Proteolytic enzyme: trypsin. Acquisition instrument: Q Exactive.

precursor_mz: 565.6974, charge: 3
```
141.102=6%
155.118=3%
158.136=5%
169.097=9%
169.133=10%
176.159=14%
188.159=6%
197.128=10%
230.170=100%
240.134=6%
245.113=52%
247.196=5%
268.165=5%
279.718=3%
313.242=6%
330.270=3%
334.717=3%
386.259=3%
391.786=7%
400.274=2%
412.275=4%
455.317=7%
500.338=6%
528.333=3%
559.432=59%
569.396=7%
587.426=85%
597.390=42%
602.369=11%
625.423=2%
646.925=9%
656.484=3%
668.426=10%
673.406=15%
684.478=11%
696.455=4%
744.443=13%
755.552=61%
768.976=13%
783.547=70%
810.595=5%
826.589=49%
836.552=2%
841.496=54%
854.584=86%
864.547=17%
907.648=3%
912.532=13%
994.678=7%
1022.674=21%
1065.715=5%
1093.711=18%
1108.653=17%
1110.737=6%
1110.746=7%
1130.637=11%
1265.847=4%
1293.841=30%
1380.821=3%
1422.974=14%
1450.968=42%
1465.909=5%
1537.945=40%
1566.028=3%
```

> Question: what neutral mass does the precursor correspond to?
With 1.00728 as the proton mass, (m/z − 1.00728) × 3 = 1694.070 Da.

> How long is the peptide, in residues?
Residues: 10.

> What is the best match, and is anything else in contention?
(+229.16)-K(+229.16)PVAPAAK(+229.16)PE - 99%

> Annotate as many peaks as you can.
y2 245.113 | y3 602.369 | y4 673.406 | y5 744.443 | y6 841.496 | y7 912.532 | y9 1108.653 | b1 587.426 | b2 684.478 | b3 783.547 | b4 854.584 | b6 1022.674 | b7 1093.711 | b8 1450.968 | a1 559.432 | a2 656.484 | a3 755.552 | a4 826.589 | a6 994.678 | a7 1065.715 | a8 1422.974 | internal AP-CO 141.102 | internal AP 169.097 | internal PV-CO 169.133 | internal PV 197.128 | internal APA 240.134 | internal PVA 268.165 | internal K(+229.16)P 455.317 | internal AAK(+229.16) 500.338 | internal PAAK(+229.16) 597.390 | tag ion 230.170